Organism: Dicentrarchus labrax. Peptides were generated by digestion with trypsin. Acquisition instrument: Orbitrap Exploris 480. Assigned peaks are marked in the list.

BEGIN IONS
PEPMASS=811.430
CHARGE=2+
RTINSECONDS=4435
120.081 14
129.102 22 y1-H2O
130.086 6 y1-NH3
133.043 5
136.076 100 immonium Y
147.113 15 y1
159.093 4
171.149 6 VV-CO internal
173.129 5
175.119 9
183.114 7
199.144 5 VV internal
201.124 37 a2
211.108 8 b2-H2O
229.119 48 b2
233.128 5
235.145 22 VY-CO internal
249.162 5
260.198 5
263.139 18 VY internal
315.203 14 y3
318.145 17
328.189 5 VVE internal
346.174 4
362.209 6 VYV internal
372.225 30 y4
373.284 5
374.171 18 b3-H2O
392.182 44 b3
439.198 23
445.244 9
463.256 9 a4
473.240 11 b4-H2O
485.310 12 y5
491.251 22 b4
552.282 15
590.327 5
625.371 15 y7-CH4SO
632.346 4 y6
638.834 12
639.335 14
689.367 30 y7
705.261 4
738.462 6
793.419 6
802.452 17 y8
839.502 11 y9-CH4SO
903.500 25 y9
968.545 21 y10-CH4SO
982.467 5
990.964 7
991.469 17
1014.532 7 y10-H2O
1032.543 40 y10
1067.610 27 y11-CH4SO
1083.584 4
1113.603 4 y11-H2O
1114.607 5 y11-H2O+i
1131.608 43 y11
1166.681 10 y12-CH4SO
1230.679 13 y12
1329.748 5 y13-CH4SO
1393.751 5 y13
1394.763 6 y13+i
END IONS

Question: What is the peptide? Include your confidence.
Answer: EVYVVETLGM[+15.9949]IGPAK
Reliability: 99%